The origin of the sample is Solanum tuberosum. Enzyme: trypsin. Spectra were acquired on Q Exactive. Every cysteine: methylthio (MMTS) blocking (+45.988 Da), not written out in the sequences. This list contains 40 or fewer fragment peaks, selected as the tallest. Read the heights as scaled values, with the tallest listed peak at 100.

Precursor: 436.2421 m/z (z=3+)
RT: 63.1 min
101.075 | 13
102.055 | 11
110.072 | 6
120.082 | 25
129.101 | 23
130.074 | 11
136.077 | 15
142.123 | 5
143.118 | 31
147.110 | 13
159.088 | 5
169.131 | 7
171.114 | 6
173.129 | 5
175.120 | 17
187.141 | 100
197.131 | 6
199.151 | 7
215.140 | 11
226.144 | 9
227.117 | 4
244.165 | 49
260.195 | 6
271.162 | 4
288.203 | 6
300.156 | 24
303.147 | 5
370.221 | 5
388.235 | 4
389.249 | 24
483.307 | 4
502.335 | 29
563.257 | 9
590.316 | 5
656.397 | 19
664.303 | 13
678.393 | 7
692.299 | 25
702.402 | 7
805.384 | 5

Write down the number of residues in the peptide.
Number of residues: 10.

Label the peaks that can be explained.
mz,ion
175.120,y1 +R
288.203,y2 +L
389.249,y3 +T
502.335,y4 +L
563.257,b4
692.299,b5 +E
805.384,b6 +L
303.147,b2-NH3
664.303,a5
102.055,immonium E
136.077,immonium Y

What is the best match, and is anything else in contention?
YRENELLTLR - firm, 99%